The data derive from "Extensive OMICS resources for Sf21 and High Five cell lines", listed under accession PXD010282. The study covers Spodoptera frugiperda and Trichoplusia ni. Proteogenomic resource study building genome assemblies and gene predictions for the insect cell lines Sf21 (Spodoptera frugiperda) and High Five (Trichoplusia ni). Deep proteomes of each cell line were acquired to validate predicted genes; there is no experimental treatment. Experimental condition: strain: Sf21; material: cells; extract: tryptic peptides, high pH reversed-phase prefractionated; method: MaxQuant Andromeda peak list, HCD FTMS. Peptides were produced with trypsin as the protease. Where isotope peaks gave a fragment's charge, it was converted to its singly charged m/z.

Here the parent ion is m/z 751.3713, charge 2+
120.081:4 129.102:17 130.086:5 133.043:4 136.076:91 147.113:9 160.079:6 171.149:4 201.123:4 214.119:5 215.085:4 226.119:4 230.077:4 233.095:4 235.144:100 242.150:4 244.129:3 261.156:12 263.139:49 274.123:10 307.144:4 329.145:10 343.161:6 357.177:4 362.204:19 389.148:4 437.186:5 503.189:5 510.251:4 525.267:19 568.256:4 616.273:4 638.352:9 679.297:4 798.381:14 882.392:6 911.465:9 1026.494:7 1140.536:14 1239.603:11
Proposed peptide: YVVNDLC(cam)LYTNK
Estimated confidence: 0.99
Error: -0.1 ppm; Matched intensity: 87%; Backbone bonds with an ion: 10 of 11; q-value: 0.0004; Measured neutral mass: 1500.728 Da; Order not fixed by the main ion series: Y1-V2
Matched peaks: 147.113 (y1 +K), 261.156 (y2 +N), 525.267 (y4 +YT), 638.352 (y5 +L), 798.381 (y6 +C(cam)), 911.465 (y7 +L), 1026.494 (y8 +D), 1239.603 (y10 +VN), 263.139 (b2 +YV), 362.204 (b3 +V), 1140.536 (b9), 129.102 (y1-H2O), 130.086 (y1-NH3), 244.129 (y2-NH3), 235.144 (a2), 214.119 (VN internal), 230.077 (ND internal), 274.123 (LC(cam) internal), 329.145 (VND internal), 343.161 (NDL internal), 389.148 (DLC(cam) internal), 437.186 (C(cam)LY internal), 503.189 (NDLC(cam) internal), 133.043 (imm(C(cam))), 136.076 (imm(Y))